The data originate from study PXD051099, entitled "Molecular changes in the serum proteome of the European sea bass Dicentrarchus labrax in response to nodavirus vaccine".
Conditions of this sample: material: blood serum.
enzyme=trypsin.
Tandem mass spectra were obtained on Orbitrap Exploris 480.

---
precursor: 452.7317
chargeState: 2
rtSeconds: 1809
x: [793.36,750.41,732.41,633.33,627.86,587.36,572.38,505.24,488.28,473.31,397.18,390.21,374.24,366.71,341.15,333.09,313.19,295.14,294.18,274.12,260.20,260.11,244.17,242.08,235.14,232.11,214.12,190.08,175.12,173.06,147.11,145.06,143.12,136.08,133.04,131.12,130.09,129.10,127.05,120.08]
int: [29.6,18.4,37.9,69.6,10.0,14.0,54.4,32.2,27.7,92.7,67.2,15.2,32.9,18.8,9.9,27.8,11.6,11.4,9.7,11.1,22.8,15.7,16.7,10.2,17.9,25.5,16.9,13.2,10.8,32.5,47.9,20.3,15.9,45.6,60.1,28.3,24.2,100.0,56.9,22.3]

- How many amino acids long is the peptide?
  8 residues in total.

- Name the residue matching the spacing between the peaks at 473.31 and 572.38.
  The residue matching the gap of 99.07 is valine (V), residue mass 99.07.

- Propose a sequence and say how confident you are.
  GDC[Carbamidomethyl]VVNLK (0.99)

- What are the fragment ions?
  129.10 = y1-H2O | 473.31 = y4 | 133.04 = Imm-C(cam) | 572.38 = y5 | 147.11 = y1 | 732.41 = y6 | 374.24 = y3 | 173.06 = b2 | 333.09 = b3 | 130.09 = y1-NH3 | 260.20 = y2 | 145.06 = a2 | 366.71 = y6(2+) | 313.19 = int. VVN

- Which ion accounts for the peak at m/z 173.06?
  m/z 173.06 represents b2, namely the first 2 residues (GD), charge 1+.